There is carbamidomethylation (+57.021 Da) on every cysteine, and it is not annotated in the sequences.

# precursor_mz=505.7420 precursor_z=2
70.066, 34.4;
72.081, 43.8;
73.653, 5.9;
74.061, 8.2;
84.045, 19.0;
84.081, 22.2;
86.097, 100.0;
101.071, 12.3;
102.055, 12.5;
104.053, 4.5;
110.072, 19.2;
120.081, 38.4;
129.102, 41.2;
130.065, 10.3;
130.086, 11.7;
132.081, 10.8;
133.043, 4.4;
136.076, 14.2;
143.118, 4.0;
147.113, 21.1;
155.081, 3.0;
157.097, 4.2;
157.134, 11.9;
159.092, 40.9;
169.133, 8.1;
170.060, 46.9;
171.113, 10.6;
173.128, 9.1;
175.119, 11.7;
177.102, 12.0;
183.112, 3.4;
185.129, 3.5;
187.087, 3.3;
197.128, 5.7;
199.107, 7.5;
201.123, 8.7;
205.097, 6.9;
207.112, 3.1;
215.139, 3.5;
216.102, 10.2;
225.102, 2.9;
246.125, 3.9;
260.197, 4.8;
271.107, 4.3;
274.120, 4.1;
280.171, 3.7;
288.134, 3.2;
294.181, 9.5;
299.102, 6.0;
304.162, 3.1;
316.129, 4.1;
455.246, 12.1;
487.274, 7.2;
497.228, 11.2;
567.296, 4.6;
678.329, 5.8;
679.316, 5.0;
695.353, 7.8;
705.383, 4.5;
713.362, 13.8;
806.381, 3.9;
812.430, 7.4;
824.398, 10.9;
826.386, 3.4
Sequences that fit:
1) WEQCIFK, probable, 85%
Modifications: only the fixed ones
Elemental formula: C47H67N11O12S
Precursor mass error: +0.3 ppm
Explained intensity: 48%
Bond coverage: 5 of 6
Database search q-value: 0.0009
Precursor neutral mass: 1009.469 Da
Peak labels:
mz,ion
84.05,Imm-E-H2O
84.08,Imm-K-NH3
86.10,Imm-L/I
101.07,Imm-Q
102.06,Imm-E
120.08,Imm-F
129.10,y1-H2O
130.09,y1-NH3
133.04,Imm-C(cam)
147.11,y1
159.09,Imm-W
288.13,a2
294.18,y2
316.13,b2
497.23,p-NH3++
567.30,y4
678.33,y5-NH3
695.35,y5
806.38,y6-H2O
824.40,y6

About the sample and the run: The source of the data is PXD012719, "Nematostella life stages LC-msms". This sample is of Nematostella vectensis origin. Peptides were generated by digestion with trypsin. Setup: Q Exactive, HCD.